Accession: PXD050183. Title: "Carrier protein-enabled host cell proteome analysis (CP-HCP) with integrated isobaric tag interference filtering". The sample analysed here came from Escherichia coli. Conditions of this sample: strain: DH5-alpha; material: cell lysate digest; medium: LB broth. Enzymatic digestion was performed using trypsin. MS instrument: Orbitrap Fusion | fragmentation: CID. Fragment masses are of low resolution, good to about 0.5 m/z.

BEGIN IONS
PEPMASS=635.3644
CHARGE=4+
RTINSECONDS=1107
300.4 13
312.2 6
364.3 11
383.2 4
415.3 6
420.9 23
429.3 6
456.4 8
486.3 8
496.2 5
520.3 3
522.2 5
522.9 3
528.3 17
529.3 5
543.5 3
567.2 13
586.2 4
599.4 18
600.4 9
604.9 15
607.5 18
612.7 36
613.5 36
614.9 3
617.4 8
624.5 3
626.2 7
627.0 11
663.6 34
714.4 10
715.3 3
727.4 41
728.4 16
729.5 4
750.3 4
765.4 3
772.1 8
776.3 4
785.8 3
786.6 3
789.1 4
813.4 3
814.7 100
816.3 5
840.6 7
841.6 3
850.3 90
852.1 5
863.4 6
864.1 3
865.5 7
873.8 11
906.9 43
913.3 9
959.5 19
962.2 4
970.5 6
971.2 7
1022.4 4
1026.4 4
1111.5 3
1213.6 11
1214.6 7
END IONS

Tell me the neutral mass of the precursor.
Evaluating 4 × (m/z − 1.00728) gives 2537.428 Da.

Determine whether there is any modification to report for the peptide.
Yes. To report: a TMT 6/10/11-plex tag on the N-terminus and a TMT 6/10/11-plex tag on K9.

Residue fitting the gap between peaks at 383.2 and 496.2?
Peak-to-peak difference 113.0; matches leucine or isoleucine (L/I), residue mass 113.1.

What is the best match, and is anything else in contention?
[TMT6plex]-AQVAQIAGK[TMT6plex]PSSEVSMIHAR
Confidence: firm

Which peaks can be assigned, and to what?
{"b4++": 300.4, "b5++": 364.3, "y3+": 383.2, "b6++": 420.9, "b2+": 429.3, "b7++": 456.4, "y4+": 496.2, "b3+": 528.3, "b3+ iso1": 529.3, "y14+++": 567.2, "b4+": 599.4, "b4+ iso1": 600.4, "y15+++": 604.9, "y11++": 607.5, "b9++": 663.6, "y6+": 714.4, "y6+ iso1": 715.3, "b5+": 727.4, "b5+ iso1": 728.4, "y12++": 785.8, "y7+": 813.4, "y13++": 814.7, "b6+": 840.6, "b6+ iso1": 841.6, "y14++": 850.3, "b13++": 863.4, "y15++": 906.9, "b14++": 913.3, "y16++": 970.5, "y11+": 1213.6, "y11+ iso1": 1214.6}

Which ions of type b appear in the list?
b2, b3, b4, b5, b6, b7, b9, b13 and b14.

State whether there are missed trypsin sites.
It has none.